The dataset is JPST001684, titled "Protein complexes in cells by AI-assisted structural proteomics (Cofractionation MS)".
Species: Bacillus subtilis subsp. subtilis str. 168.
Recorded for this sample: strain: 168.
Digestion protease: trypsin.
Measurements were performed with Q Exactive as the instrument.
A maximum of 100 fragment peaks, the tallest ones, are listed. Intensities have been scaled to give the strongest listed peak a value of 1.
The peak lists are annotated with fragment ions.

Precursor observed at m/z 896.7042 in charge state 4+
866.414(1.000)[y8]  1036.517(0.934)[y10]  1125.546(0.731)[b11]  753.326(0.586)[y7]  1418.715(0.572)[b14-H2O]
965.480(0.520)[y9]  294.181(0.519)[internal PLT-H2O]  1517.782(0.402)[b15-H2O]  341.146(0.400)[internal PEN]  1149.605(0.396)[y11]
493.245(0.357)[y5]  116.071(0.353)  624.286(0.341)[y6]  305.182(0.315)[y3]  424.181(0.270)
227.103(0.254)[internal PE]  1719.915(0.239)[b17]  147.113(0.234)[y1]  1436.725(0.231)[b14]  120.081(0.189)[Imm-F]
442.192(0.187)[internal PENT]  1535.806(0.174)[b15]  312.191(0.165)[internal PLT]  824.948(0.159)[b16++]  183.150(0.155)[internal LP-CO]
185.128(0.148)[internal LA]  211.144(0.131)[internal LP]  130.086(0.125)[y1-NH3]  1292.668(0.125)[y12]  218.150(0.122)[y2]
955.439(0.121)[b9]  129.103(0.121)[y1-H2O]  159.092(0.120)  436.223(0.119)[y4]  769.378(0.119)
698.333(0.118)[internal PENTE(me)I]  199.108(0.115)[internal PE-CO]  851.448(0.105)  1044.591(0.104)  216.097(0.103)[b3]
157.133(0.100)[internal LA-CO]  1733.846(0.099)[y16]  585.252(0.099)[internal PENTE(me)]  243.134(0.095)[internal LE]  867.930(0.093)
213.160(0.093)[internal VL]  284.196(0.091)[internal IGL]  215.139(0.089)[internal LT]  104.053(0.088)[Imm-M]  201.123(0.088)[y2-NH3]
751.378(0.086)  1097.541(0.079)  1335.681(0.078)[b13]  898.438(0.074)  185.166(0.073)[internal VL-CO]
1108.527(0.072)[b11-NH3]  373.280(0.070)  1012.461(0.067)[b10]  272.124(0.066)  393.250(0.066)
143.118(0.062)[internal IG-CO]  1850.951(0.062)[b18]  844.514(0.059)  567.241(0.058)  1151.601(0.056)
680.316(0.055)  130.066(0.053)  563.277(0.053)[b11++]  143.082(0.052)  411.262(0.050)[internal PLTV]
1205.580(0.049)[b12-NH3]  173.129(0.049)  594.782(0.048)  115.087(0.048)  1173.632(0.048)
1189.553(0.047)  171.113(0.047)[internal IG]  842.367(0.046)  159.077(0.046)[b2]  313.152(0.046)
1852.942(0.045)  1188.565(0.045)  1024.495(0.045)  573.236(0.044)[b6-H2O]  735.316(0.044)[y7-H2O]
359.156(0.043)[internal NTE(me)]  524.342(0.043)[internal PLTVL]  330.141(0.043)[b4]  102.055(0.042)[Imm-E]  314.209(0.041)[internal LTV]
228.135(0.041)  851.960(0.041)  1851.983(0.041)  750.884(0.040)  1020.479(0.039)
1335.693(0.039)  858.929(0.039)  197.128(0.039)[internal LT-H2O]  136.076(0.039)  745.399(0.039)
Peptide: TGGNFNNHIGLPLTVLAMPENTE(me)IAVLEMGMSAK
Estimated probability: 0.80
Other candidates: TGGNFNNHIGLPLTVLAMPE(me)NTEIAVLEMGMSAK, probability 0.10
Protein: UDP-N-acetylmuramoyl-tripeptide--D-alanyl-D-alanine ligase (murF, P96613); Residues: 137-170; Protein's organism: Bacillus subtilis